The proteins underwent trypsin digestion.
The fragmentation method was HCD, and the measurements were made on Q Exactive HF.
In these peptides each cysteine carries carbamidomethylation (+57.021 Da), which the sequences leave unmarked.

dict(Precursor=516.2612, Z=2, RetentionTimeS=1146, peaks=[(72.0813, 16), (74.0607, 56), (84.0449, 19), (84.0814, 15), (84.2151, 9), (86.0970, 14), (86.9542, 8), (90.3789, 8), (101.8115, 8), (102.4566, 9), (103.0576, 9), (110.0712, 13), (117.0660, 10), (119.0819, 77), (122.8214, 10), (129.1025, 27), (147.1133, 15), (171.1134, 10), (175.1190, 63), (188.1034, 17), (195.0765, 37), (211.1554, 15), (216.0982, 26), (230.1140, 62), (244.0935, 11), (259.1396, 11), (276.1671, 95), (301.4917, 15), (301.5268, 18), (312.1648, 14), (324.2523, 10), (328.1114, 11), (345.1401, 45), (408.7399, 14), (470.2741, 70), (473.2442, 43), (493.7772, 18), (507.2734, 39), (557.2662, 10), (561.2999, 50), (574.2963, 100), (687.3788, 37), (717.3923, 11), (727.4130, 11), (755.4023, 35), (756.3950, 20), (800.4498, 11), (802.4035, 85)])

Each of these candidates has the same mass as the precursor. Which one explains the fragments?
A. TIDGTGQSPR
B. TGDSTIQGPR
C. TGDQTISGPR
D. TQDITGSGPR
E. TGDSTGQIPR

Pick D, TQDITGSGPR. The b and y ion matches total 1 for A, 1 for B, 1 for C, 7 for D and 1 for E.

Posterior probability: 99%
Fragment matches:
- 74.06: a1+
- 84.04: imm(Q-NH3)
- 86.10: imm(L/I)
- 175.12: y1+
- 216.10: internal QD-CO
- 230.11: b2+
- 244.09: internal QD
- 312.16: y3-NH3+
- 328.11: b3-NH3+
- 345.14: b3+
- 473.24: y5+
- 557.27: y6-NH3+
- 574.30: y6+
- 687.38: y7+
- 802.40: y8+